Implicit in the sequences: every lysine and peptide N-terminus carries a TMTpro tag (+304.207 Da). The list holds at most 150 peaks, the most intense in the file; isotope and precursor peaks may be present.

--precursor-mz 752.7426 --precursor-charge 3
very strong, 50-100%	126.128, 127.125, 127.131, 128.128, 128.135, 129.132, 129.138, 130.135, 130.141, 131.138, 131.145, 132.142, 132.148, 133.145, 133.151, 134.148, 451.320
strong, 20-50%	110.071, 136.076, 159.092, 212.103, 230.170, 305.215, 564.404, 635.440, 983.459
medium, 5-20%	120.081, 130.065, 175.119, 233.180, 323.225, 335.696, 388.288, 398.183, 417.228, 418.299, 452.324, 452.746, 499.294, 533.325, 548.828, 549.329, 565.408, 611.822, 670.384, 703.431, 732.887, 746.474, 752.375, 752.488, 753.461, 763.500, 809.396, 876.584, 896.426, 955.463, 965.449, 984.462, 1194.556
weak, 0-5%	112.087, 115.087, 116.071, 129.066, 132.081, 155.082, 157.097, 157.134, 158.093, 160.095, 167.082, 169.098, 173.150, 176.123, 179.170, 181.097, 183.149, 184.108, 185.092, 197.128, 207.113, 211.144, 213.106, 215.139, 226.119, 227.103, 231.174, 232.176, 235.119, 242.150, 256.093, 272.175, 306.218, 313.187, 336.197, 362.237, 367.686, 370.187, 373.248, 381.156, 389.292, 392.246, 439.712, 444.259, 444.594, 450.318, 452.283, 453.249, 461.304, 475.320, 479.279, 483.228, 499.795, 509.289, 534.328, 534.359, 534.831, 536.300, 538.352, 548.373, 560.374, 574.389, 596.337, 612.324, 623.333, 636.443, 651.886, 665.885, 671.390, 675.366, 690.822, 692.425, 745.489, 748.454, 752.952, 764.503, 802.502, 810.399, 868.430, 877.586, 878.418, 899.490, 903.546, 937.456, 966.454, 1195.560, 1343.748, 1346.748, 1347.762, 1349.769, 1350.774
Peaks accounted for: tag reporter = 126.128; tag reporter = 127.125; tag reporter = 127.131; tag reporter = 128.128; tag reporter = 128.135; tag reporter = 129.132; tag reporter = 129.138; tag reporter = 130.135; tag reporter = 130.141; tag reporter = 131.138; tag reporter = 131.145; tag reporter = 132.142; tag reporter = 132.148; tag reporter = 133.145; tag reporter = 133.151; tag reporter = 134.148; immonium W = 159.092; immonium W M+1 = 160.095; whole tag = 305.215; whole tag M+1 = 306.218; internal LQA = 313.187; b1 = 392.246; internal PNW = 398.183; y1 = 451.320; y1 M+1 = 452.324; b2 = 479.279; b3 = 536.300; y2 = 564.404; y2 M+1 = 565.408; b4 = 623.333; y3 = 635.440; y3 M+1 = 636.443; y4-H2O = 745.489; y4-NH3 = 746.474; y4 = 763.500; y4 M+1 = 764.503; b6 = 809.396; b6 M+1 = 810.399; a7 = 868.430; y5 = 876.584; y5 M+1 = 877.586; b7-H2O = 878.418; b7 = 896.426; a8 = 955.463; b8-H2O = 965.449; b8-H2O M+1 = 966.454; b8 = 983.459; b8 M+1 = 984.462; b10 = 1194.556; b10 M+1 = 1195.560
Match: SSGSEGSSPNWLQALK
Chance of being right: 0.99
Elemental formula: C86[13C]14H160N22[15N]4O32
Calculated monoisotopic mass: 2255.2043 Da
Precursor mass error: +0.7 ppm
Share of listed intensity explained: 76%
Backbone bonds with an ion: 13 of 15
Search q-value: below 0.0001
Protein: 182 kDa tankyrase-1-binding protein (TNKS1BP1, Q9C0C2)
Residues: 1708-1723
Organism: Homo sapiens
Residues whose order the peaks leave open: E5-G6, P9-N10

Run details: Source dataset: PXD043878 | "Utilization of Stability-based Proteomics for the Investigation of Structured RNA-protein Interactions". Source organism: Homo sapiens. The sample: strain: LNCaP; material: nuclear lysate. Enzymatic digestion was performed using trypsin. Acquired on Orbitrap Exploris 480 with HCD.